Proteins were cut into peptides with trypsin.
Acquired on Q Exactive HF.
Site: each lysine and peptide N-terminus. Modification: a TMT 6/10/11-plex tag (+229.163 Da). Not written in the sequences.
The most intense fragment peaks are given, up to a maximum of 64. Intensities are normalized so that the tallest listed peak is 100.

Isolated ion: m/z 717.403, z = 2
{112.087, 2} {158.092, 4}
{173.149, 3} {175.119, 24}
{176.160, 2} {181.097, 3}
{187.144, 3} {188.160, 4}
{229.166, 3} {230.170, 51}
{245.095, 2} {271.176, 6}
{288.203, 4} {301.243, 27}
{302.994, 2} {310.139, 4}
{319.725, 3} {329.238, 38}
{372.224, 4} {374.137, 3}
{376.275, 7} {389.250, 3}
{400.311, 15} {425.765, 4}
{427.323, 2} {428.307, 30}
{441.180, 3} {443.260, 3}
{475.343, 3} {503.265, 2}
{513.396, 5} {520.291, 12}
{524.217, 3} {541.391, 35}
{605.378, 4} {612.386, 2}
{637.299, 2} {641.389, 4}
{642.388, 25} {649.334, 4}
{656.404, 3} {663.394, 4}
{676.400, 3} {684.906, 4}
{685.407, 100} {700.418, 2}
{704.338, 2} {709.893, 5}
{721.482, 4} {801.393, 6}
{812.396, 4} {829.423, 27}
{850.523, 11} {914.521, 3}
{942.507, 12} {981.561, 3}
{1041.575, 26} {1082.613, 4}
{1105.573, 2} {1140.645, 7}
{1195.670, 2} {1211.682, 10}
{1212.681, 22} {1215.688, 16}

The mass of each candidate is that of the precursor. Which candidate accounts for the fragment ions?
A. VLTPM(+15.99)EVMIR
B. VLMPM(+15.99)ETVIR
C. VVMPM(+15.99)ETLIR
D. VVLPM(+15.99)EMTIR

Option D, VVLPM(+15.99)EMTIR. How many b and y ions does each candidate match? 4 for A, 4 for B, 6 for C and 10 for D.

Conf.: 99%
Peaks accounted for:
685.407 precursor-CH4SO^2
230.170 tag ion
329.238 b1
541.391 b3
428.307 b2
301.243 a1
829.423 y7-CH4SO
1041.575 y9-CH4SO
175.119 y1
400.311 a2
520.291 y4
942.507 y8-CH4SO
850.523 b6-CH4SO
271.176 y2-NH3
513.396 a3
721.482 b5-CH4SO
288.203 y2
158.092 y1-NH3
1082.613 b8-CH4SO
649.334 y5
372.224 y3-NH3
981.561 b7-CH4SO
374.137 int. PM(+15.99)E
389.250 y3
914.521 b6
1105.573 y9
503.265 y4-NH3
112.087 imm. R-NH3